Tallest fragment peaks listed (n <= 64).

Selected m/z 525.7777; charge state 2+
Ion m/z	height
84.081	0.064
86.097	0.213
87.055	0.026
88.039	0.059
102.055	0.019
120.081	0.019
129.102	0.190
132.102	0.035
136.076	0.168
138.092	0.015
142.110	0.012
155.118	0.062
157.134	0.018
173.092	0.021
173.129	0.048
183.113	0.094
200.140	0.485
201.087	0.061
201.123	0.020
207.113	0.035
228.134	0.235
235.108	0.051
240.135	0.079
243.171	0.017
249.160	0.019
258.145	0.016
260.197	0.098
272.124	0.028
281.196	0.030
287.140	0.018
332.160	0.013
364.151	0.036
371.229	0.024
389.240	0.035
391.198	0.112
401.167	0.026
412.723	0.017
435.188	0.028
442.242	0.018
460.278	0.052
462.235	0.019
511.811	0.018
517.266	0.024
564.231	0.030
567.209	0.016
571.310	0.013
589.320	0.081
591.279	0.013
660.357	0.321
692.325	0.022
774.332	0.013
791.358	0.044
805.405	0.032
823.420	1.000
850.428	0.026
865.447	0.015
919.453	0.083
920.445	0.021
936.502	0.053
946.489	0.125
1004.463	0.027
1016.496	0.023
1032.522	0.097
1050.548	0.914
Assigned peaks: 84.081 K-NH3 immonium | 86.097 L/I immonium | 87.055 a1 | 102.055 E immonium | 132.102 y1 | 136.076 Y immonium | 173.092 internal-AE-CO | 200.140 a2 | 201.087 internal-AE | 207.113 internal-YA-CO | 228.134 b2 | 235.108 internal-YA | 240.135 internal-EK-H2O | 243.171 y2-NH3 | 258.145 internal-EK | 260.197 y2 | 272.124 internal-AEA | 364.151 internal-YAE | 371.229 y3-H2O | 389.240 y3 | 391.198 b3 | 401.167 internal-AEAE | 435.188 internal-YAEA | 460.278 y4 | 462.235 b4 | 517.266 precursor-NH3++ | 571.310 y5-H2O | 589.320 y5 | 591.279 b5 | 660.357 y6 | 774.332 b7-NH3 | 791.358 b7 | 805.405 y7-H2O | 823.420 y7 | 919.453 b8 | 936.502 y8 | 1050.548 precursor
Interpretation: NLYAEAEKL
Chance of being right: 0.99
Elemental formula: C47H75N11O16 | Precursor error: +1.4 ppm | Cleavages seen: 8 of 8 | Protein: Golgin subfamily A member 7 (GOLGA7, Q7Z5G4)

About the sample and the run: Sample species: Homo sapiens. Experimental condition: run type: fraction series; strain: SK-N-MC expressing HLA-A*02:01; material: cells; health: Ewing sarcoma; treatment: untreated; extract: HLA class I peptides (bb7.2 immunoprecipitation); fraction: 1. Data were acquired on peptides that had not been treated with a protease. Spectrometer: Orbitrap Fusion.